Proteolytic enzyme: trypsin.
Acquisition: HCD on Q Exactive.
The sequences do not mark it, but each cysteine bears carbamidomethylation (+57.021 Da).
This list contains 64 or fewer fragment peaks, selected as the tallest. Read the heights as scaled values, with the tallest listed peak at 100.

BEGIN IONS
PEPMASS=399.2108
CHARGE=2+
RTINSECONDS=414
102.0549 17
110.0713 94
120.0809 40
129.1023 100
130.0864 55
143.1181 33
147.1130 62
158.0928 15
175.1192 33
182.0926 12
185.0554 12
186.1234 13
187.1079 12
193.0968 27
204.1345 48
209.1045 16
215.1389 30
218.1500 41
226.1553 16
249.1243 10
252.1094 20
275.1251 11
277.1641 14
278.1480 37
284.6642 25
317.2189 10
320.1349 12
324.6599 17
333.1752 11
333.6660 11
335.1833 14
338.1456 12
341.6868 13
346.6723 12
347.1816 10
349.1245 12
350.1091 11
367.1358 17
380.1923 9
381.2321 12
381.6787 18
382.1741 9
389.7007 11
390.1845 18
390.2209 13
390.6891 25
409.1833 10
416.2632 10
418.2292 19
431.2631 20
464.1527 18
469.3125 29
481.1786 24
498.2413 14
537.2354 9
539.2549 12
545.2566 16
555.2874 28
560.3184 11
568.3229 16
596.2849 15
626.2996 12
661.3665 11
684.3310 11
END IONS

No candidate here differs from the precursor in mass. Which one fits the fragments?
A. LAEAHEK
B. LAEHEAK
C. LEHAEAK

C, which is LEHAEAK.

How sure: 0.98
Marked peaks: 102.0549: imm E; 110.0713: imm H; 129.1023: y1-18; 130.0864: y1-17; 147.1130: y1; 215.1389: a2; 218.1500: y2; 278.1480: y5^2; 320.1349: internal-EHA-18; 333.6660: y6-18^2; 338.1456: internal-EHA; 380.1923: b3; 409.1833: internal-HAEA; 418.2292: y4; 555.2874: y5; 684.3310: y6